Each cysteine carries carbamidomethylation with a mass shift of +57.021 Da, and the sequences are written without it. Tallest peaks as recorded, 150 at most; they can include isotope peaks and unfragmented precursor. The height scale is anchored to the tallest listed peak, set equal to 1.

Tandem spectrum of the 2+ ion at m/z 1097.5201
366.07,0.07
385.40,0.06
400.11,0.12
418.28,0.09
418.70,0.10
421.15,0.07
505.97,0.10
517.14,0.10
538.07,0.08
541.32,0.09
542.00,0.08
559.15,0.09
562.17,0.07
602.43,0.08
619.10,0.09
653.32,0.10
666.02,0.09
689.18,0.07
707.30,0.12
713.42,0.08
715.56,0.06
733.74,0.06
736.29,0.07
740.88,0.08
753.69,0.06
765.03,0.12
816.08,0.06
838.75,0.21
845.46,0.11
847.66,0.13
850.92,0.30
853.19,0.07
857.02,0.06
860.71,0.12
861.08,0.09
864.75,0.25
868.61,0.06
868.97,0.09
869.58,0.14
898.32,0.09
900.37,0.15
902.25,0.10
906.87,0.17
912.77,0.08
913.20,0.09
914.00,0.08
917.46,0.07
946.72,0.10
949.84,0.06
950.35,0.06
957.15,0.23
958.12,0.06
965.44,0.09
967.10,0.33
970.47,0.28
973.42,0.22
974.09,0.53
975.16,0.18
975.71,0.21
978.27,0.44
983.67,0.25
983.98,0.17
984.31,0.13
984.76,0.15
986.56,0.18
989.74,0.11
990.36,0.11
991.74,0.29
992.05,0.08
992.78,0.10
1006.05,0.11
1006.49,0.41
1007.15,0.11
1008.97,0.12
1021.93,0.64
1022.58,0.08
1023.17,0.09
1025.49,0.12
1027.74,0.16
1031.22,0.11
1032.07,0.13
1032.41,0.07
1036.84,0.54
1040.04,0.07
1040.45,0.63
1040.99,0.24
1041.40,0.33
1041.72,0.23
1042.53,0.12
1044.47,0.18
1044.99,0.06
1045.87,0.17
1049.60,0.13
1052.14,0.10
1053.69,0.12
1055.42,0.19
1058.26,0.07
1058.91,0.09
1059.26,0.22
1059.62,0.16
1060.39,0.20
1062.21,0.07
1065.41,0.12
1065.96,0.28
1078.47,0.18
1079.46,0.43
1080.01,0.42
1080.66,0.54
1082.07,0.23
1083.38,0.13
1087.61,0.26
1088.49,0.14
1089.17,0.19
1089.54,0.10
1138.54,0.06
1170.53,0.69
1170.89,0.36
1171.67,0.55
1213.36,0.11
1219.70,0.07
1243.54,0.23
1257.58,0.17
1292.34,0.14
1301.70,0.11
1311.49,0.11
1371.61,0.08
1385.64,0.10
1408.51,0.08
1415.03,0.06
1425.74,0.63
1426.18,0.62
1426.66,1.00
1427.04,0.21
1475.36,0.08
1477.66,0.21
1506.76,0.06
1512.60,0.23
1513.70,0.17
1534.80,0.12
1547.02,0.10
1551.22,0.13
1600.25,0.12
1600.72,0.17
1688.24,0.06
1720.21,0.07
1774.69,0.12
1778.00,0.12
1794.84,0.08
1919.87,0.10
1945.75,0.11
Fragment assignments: 1170.53 = y10; 1425.74 = y13; 1006.49 = b11-18; 986.56 = y8; 1257.58 = y11; 1534.80 = b15; 418.28 = y4; 1371.61 = b14; 421.15 = b4; 1506.76 = a15
Candidate: FTTASSSSPASPSYYNKPSSK 0.90
PTMs: none
Molecular formula: C96H144N24O35
Theoretical neutral mass: 2193.0226 Da
Mass error: +1.4 ppm
Bond coverage: 8 of 20
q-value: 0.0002
Order not shown by the fragments: F1-A4, P9-A10, P12-S13, N16-K17, P18-K21

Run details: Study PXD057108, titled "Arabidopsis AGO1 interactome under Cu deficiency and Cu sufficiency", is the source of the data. Sample species: Arabidopsis thaliana. Conditions of this sample: strain: Col-0; material: seedlings; time: 12 days growth; extract: Strep-Tactin affinity purification of TST-AGO1 complexes. Digested with trypsin. These are CID spectra acquired on Orbitrap Fusion. Fragment m/z values are accurate only to about 0.5.